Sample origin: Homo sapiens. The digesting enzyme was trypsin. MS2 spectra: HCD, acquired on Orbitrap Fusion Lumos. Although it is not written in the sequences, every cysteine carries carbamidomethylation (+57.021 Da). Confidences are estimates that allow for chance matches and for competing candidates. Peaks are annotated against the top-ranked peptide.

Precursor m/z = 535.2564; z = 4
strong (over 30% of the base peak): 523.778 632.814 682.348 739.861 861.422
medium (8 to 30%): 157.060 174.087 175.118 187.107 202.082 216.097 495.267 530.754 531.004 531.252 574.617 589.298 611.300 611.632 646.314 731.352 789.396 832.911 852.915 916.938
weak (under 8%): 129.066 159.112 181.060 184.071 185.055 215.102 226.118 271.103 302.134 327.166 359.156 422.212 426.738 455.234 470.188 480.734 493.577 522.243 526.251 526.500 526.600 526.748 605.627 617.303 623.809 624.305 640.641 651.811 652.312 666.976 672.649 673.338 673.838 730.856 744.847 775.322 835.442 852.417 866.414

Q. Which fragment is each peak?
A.
175.118: y1 +R
426.738: y7(2+)
495.267: y8(2+) +H
523.778: y9(2+) +G
589.298: y10(2+) +M
632.814: y11(2+) +S
422.212: y11(3+)
682.348: y12(2+) +V
455.234: y12(3+)
739.861: y13(2+) +D
493.577: y13(3+)
789.396: y14(2+) +V
526.600: y14(3+)
832.911: y15(2+) +S
861.422: y16(2+) +G
574.617: y16(3+)
617.303: y17(3+) +Q
646.314: y18(3+) +S
202.082: b2 +NS
775.322: b8
835.442: y7-NH3
623.809: y11-H2O(2+)
624.305: y11-NH3(2+)
673.338: y12-H2O(2+)
673.838: y12-NH3(2+)
730.856: y13-H2O(2+)
731.352: y13-NH3(2+)
852.417: y16-H2O(2+)
852.915: y16-NH3(2+)
916.938: y17-NH3(2+)
184.071: b2-H2O
185.055: b2-NH3
271.103: b3-H2O
174.087: a2
530.754: parent-H2O(4+)
531.004: parent-NH3(4+)
159.112: internal SV-CO
187.107: internal SV
215.102: internal VD
216.097: internal SQ
302.134: internal SVD
359.156: internal GSVD
531.252: parent-NH3(4+) isotope

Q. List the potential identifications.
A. NSSQGSVDVSMGHSSFISRR - 0.99

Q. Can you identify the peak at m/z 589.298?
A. m/z 589.298 corresponds to y10(2+), i.e. the last 10 residues (MGHSSFISRR), charge 2+.

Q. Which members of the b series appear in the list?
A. b2 and b8.